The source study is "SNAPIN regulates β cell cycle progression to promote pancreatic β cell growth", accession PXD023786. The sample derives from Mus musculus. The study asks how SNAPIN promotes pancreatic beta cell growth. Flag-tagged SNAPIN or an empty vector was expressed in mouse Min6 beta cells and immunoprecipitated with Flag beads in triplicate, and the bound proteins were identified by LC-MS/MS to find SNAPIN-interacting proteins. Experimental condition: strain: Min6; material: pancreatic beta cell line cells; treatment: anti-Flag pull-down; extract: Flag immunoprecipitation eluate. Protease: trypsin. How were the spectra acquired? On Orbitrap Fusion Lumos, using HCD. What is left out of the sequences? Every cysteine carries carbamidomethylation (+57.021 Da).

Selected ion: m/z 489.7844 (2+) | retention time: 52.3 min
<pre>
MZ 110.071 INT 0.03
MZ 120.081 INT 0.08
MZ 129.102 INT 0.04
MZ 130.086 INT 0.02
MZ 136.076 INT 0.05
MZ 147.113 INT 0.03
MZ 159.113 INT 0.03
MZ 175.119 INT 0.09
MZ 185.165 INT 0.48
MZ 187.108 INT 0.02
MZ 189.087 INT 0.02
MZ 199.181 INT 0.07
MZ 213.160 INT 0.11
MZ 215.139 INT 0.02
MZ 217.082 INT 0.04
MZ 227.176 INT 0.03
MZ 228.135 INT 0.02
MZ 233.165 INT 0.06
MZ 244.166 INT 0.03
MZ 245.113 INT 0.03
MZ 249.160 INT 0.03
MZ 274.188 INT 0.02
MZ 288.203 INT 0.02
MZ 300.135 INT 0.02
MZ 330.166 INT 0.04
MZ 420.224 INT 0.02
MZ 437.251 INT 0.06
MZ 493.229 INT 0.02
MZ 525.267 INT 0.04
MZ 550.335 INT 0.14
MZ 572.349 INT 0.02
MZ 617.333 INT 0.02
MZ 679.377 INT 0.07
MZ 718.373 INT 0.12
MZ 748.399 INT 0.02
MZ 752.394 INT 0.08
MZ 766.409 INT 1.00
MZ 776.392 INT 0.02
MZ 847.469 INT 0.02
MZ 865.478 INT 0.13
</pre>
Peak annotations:
ion	m/z
y1	175.119
y2	274.188
y3	437.251
y4	550.335
y5	679.377
y6	766.409
y7	865.478
b2	213.160
y3-NH3	420.224
y6-H2O	748.399
y7-H2O	847.469
a2	185.165
int(VS-CO)	159.113
int(VS)	187.108
int(SE-CO)	189.087
int(SE)	217.082
int(SEL)	330.166
int(SELY)	493.229
Imm-Y	136.076
Top hit: LVSELYVR - 99%
Mods: none
Precursor error: -0.3 ppm
Matched intensity: 74%
Bonds covered: 7 of 7
From protein: Cox18 protein (Cox18, B7ZNW4)
Taxon: Mus musculus
Precursor neutral mass: 977.554 Da
Stretches of unproven order: none